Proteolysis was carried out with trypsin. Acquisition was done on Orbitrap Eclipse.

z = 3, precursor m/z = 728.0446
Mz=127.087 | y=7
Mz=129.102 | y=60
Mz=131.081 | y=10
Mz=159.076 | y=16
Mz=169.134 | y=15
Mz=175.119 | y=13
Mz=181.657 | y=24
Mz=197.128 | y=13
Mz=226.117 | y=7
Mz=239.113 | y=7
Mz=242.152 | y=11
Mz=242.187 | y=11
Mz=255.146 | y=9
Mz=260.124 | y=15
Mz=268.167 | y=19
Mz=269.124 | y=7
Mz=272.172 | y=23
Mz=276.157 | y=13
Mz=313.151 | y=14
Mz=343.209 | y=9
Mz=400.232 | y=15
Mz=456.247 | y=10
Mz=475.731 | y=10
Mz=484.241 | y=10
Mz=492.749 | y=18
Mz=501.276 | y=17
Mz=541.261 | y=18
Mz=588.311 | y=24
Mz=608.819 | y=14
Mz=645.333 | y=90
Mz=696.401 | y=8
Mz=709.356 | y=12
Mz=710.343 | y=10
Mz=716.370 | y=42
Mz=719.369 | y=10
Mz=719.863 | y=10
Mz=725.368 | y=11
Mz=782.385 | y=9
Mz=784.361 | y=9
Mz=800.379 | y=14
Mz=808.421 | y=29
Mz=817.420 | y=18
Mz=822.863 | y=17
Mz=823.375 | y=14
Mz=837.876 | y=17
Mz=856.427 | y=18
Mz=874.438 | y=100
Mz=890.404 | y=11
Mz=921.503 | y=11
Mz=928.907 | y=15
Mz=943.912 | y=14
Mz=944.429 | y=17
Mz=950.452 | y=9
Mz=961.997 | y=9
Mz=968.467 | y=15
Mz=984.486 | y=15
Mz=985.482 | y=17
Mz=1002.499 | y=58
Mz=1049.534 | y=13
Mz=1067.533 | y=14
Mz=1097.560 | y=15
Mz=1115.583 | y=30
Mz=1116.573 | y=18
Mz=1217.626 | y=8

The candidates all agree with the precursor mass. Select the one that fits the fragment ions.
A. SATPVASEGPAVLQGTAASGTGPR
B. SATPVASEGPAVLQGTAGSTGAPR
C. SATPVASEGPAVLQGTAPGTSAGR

Candidate B. Compare the matched b and y ions: 15 for A, 19 for B and 14 for C.

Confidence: 99%
Identified fragments:
m/z 175.119: y1
m/z 272.172: y2
m/z 343.209: y3
m/z 400.232: y4
m/z 501.276: y5
m/z 588.311: y6
m/z 645.333: y7
m/z 716.370: y8
m/z 817.420: y9
m/z 874.438: y10
m/z 1002.499: y11
m/z 1115.583: y12
m/z 961.997: y21²⁺
m/z 159.076: b2
m/z 260.124: b3
m/z 456.247: b5
m/z 800.379: b9
m/z 968.467: b11
m/z 1067.533: b12
m/z 255.146: y2-NH3
m/z 856.427: y10-H2O
m/z 984.486: y11-H2O
m/z 985.482: y11-NH3
m/z 492.749: y11-H2O²⁺
m/z 1097.560: y12-H2O
m/z 950.452: b11-H2O
m/z 1049.534: b12-H2O
m/z 131.081: a2
m/z 169.134: PV-CO internal
m/z 197.128: PV internal
m/z 226.117: GPA internal
m/z 242.152: LQ internal
m/z 268.167: PVA internal
m/z 484.241: PVASE internal
m/z 541.261: PVASEG internal